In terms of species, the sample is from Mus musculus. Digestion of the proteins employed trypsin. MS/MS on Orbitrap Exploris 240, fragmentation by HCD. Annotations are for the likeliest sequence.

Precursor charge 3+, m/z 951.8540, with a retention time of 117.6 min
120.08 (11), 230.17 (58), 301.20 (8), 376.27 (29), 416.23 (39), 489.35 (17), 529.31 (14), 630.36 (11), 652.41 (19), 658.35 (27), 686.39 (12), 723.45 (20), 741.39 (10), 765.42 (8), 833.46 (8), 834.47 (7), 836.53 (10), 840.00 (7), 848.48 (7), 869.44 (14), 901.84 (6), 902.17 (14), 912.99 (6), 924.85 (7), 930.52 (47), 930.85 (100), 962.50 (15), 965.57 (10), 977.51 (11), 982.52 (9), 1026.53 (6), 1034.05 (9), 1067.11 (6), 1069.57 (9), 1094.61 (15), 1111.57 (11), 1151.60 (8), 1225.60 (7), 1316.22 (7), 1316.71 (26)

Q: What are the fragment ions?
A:
y_1 +K(tmt) 376.27
y_2 +L 489.35
y_3 +Y 652.41
y_4 +A 723.45
y_5 +L 836.53
y_6 +E 965.57
y_7 +E 1094.61
y_10(2+) +NLK(tmt) 840.00
b_1 +(tmt)-A 301.20
b_2 +D 416.23
b_3 +L 529.31
b_4 +E 658.35
b_5-64 741.39
b_6-64 869.44
b_7-64 982.52
b_8-64 1111.57
b_9-64 1225.60
a_4 630.36
p-64(3+) 930.52
whole tag 230.17
p-64(3+) iso1 930.85

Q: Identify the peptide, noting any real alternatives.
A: (tmt)-ADLEM(ox)QIENLK(tmt)EELAYLK(tmt), 99%

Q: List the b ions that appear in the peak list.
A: b1, b2, b3 and b4.